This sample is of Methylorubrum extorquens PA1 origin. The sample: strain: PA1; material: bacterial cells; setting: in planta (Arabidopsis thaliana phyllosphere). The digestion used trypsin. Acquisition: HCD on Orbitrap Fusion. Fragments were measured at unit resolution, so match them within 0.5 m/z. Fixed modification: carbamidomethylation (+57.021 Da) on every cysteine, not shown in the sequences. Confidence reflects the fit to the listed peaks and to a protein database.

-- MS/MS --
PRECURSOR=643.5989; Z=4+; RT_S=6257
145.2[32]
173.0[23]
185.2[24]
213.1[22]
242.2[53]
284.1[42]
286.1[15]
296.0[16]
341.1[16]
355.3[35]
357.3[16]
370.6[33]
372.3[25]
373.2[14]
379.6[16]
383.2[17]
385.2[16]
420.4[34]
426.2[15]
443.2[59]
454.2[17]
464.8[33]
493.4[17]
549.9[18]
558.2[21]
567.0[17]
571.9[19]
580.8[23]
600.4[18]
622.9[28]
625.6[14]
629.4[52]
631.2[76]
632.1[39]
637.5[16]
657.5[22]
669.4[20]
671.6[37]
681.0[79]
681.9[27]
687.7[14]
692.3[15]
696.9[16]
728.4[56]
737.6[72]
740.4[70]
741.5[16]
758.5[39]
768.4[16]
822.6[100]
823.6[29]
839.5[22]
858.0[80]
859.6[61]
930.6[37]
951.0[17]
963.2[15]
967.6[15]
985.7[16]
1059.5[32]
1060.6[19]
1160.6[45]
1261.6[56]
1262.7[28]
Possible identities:
1. TALQDAASVAGLLVTTEAMVADAPKK | 99%
Modifications: none
Chemical formula: C111H191N29O38S
Monoisotopic mass: 2570.3626 Da
Backbone bonds with an ion: 20 of 25
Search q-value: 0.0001
Precursor neutral mass: 2570.366 Da
Stretches of unproven order: T1-A2, Q4-A6, P24-K26
Labelled peaks: a2 = 145.2, b2 = 173.0, b3 = 286.1, y3 = 372.3, y4-NH3 = 426.2, y4 = 443.2, y5 = 558.2, y11++ = 580.8, b6 = 600.4, y6 = 629.4, y13++ = 681.0, y7 = 728.4, y14++ = 737.6, b8-H2O = 740.4, b8-H2O M+1 = 741.5, b8 = 758.5, y16++ = 822.6, b9-H2O = 839.5, y17++ = 858.0, y8 = 859.6, y9 = 930.6, y19++ = 951.0, b20-H2O++ = 963.2, b11-H2O = 967.6, b11 = 985.7, y10 = 1059.5, y10 M+1 = 1060.6, y11 = 1160.6, y12 = 1261.6, y12 M+1 = 1262.7